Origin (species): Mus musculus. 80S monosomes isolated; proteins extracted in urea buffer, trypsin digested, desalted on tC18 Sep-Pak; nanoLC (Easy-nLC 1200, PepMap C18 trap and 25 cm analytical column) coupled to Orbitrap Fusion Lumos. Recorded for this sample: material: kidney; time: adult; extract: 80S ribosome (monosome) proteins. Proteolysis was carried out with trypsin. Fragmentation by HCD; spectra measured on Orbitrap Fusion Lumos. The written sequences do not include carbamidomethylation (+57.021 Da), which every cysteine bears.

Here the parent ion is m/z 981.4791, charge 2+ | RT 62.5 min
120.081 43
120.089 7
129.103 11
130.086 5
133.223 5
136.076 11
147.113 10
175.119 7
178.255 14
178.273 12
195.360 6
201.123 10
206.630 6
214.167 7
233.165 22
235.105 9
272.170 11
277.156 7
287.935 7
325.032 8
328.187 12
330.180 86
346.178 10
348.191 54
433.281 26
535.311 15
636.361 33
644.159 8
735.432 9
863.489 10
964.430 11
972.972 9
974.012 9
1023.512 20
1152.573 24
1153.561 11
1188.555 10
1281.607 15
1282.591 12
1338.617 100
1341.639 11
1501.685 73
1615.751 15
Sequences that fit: {"LSFIYGEECQVTSTTVK": 0.99}
Molecular formula: C86H136N20O30S; Explained intensity: 70%; Bond coverage: 13 of 16; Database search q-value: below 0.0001; Neutral mass: 1960.944 Da; Order taken from the database: L1-S2, S13-T14, T15-V16
Fragment ions:
- y1 +K, 147.113
- y5, 535.311
- y6 +T, 636.361
- y7 +V, 735.432
- y8 +Q, 863.489
- y9 +C, 1023.512
- y10 +E, 1152.573
- y11 +E, 1281.607
- y12 +G, 1338.617
- y13 +Y, 1501.685
- b2 +LS, 201.123
- b3 +F, 348.191
- b14, 1615.751
- y1-H2O, 129.103
- y1-NH3, 130.086
- b3-H2O, 330.180
- precursor-NH3++, 972.972
- IY internal, 277.156
- F immonium, 120.081
- Y immonium, 136.076